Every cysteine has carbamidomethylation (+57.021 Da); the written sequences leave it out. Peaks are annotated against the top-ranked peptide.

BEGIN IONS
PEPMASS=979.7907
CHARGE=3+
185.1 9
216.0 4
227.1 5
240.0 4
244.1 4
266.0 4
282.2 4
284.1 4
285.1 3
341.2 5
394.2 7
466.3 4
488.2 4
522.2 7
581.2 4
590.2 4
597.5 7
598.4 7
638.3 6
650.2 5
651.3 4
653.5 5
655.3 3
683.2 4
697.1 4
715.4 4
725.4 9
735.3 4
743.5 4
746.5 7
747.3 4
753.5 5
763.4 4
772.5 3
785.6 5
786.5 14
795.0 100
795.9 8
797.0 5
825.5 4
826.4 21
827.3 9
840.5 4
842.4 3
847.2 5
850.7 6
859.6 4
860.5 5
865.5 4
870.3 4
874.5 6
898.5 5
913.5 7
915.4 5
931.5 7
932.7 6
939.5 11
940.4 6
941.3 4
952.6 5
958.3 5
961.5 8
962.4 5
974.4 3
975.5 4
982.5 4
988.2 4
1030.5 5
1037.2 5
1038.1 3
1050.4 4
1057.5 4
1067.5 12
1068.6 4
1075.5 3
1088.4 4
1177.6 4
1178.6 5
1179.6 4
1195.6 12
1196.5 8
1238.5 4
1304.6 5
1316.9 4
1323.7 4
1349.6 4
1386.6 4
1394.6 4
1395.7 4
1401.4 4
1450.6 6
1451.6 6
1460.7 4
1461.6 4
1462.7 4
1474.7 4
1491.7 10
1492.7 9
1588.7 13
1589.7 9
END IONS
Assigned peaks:
  795.0 y14^2
  826.4 y7
  1588.7 y14
  1067.5 y9
  1195.6 y10
  939.5 y8
  1491.7 y13
  827.3 y7+i
  185.1 y1
  725.4 y6
  1589.7 y14+i
  1492.7 y13+i
  1196.5 y10+i
  638.3 y5
  940.4 y8+i
  216.0 b3
  1068.6 y9+i
  1177.6 y10-H2O
  1057.5 b11-NH3
  1323.7 y11
  683.2 b8-NH3
  975.5 b10
  1349.6 b14
  1474.7 y13-NH3
  1394.6 y12
  1395.7 y12+i
  581.2 y4
Rank 1: SGASGPENFQVGSMPPAQQQITSGQMHR[Label:13C(6)15N(4)]
Confidence in the match: very high
Modifications: a heavy SILAC label on R28
Theoretical neutral mass: 2936.3533 Da
Share of listed intensity explained: 45%
Cleavages seen: 14 of 27
From protein: Talin-1 (TLN1, Q9Y490)
Location: 455-482
Observed mass: 2936.350 Da
Residues whose order the peaks leave open: S1-A3, S4-Q10, V11-M14, Q25-H27

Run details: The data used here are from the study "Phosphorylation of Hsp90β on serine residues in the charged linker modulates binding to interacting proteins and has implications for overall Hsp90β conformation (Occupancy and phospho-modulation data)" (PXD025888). Biological source: Homo sapiens. Acquisition instrument: Orbitrap Fusion. Expect fragment mass errors of up to 0.5 m/z.